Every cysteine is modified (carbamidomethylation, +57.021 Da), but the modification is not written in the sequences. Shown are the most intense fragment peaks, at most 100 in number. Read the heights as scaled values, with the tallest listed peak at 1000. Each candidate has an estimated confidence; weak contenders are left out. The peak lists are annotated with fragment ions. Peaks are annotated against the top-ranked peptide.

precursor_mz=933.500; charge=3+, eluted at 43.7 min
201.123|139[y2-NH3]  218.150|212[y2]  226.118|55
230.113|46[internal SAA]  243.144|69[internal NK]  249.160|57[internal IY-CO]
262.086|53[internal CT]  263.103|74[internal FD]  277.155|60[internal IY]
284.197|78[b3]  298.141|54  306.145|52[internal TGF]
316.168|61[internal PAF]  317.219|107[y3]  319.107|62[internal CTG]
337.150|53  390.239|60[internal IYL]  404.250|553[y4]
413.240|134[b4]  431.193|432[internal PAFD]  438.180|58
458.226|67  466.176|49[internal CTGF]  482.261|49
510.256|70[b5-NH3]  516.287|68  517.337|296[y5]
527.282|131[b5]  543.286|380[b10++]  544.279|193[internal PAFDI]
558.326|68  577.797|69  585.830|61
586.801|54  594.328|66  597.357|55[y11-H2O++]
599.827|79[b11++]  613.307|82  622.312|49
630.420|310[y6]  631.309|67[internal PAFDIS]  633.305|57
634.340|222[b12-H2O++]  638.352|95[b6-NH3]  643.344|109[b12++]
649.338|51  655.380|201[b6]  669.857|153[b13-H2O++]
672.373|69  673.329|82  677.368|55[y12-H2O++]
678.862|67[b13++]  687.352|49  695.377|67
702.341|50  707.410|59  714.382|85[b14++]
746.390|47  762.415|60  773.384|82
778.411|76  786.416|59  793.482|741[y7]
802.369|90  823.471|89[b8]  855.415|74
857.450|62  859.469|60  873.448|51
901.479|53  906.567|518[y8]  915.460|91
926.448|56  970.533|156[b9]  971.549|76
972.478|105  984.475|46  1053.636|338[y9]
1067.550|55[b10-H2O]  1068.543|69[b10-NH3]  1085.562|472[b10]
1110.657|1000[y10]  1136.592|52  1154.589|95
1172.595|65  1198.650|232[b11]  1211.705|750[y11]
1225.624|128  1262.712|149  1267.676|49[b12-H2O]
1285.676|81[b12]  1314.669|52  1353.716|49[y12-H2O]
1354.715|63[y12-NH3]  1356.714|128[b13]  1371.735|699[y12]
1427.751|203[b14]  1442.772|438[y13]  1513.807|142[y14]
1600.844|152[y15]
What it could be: {"LGIENKPAFDISAACTGFIYLLSVAK": "high"}
Elemental formula: C129H204N30O37S; Monoisotopic mass: 2797.4724 Da; Bonds covered: 21 of 25; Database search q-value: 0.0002; Protein: Beta-ketoacyl-[acyl-carrier-protein] synthase III (fabH, O24994); Location: 101-126; Protein's organism: Helicobacter pylori; Residues whose order the peaks leave open: L1-I3, P7-A8, A25-K26

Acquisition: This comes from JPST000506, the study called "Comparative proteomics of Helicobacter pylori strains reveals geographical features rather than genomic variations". Sample details: organism: Helicobacter pylori. The enzyme used for digestion was trypsin.